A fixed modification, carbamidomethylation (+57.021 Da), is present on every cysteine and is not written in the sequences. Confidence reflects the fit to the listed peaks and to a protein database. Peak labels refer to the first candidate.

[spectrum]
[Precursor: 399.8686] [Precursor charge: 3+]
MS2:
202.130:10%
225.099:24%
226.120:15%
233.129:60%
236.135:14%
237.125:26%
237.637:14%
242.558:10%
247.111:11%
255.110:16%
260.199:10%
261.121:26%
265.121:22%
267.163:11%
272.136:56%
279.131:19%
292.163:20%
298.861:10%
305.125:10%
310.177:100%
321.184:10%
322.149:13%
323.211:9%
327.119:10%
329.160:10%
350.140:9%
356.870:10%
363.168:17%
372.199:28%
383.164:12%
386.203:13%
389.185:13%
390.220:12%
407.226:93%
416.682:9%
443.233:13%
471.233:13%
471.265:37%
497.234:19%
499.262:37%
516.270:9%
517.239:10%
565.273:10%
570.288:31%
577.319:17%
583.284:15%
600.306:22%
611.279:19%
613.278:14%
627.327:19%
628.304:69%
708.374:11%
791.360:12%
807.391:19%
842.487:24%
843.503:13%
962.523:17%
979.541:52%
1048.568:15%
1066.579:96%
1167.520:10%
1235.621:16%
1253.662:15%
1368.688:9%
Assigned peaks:
| m/z | ion |
|---|---|
| 255.110 | b2-NH3 |
| 272.136 | b2 |
| 292.163 | y2-H2O |
| 310.177 | y2 |
| 372.199 | a3 |
| 383.164 | b3-NH3 |
| 407.226 | y3 |
| 471.265 | a4 |
| 499.262 | b4 |
| 517.239 | b8-H2O^2 |
| 570.288 | y4 |
| 600.306 | a5 |
| 611.279 | b5-NH3 |
| 628.304 | b5 |
| 791.360 | b6 |
Candidate peptides:
  DRQVEYPYK (0.99)
Elemental formula: C54H80N14O17
Calculated monoisotopic mass: 1196.5826 Da
Share of listed intensity explained: 40%
Bond coverage: 5 of 8
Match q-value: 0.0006
Protein match: Mitochondrial genome maintenance protein MGM101 (MGM101, P32787)
Position in protein: 261-269
Stretches of unproven order: D1-R2, Q3-V4, Y8-K9

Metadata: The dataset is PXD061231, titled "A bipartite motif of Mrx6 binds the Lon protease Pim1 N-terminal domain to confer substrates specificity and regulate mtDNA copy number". Material from Saccharomyces cerevisiae was analysed. Digestion enzyme: trypsin. Run on impact II. The peak lists were processed by MaxQuant, which moves fragments of known charge to their 1+ m/z.